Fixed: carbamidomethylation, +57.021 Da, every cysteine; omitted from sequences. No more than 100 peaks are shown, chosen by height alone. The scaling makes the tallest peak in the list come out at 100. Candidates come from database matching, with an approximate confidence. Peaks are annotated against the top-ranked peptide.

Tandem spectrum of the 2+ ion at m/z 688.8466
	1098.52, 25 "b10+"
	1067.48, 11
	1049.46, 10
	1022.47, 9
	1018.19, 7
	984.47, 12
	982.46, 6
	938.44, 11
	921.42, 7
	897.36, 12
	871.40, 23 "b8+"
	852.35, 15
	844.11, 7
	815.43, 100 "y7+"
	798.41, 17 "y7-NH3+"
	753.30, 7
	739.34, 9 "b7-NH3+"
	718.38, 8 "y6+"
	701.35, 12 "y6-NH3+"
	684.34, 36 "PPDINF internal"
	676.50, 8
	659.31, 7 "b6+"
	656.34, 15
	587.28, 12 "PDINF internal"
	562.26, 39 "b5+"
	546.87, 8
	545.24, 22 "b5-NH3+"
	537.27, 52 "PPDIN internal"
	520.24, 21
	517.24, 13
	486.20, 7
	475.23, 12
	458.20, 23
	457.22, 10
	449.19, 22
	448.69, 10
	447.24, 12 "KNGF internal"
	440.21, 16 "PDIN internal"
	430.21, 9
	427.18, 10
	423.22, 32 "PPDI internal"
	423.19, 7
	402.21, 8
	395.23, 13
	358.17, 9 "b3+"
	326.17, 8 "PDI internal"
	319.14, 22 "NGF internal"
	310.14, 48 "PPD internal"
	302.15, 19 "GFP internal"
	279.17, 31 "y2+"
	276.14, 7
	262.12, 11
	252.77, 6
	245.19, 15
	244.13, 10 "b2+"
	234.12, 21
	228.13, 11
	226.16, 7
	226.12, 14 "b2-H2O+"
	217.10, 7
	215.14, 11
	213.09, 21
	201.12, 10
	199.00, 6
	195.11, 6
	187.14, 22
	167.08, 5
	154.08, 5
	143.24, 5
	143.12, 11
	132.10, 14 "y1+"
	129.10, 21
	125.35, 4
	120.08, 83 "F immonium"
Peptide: DKNGFPPDINFL
Confidence in the match: 99%
Modifications: none; Mass error: +1.0 ppm; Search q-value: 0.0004; Organism: Caenorhabditis elegans; Measured neutral mass: 1375.679 Da

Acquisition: Taxon: Caenorhabditis elegans. The study asks whether the disordered C-terminal domain of the synaptonemal complex protein SYP-4 carries phosphorylation sites that regulate meiotic crossovers in C. elegans. HA-tagged SYP-4 was immunoprecipitated from meiotic nuclei of synchronised young adults (three biological replicates; two trypsin-digested, one chymotrypsin-digested) and analysed for phosphosites. There are no treatment or genotype comparisons. Recorded for this sample: strain: syp-4::ha(ie29); gfp::cosa-1(meIs8); genotype: HA-tagged SYP-4, GFP-tagged COSA-1; material: meiotic nuclei from germline; time: young adult (48 hours after L1); medium: peptone-enriched nematode growth medium with E. coli OP50; treatment: bait: anti-HA antibody (SYP-4::HA); extract: anti-HA immunoprecipitation, in-gel digestion. Proteins were cut into peptides with chymotrypsin.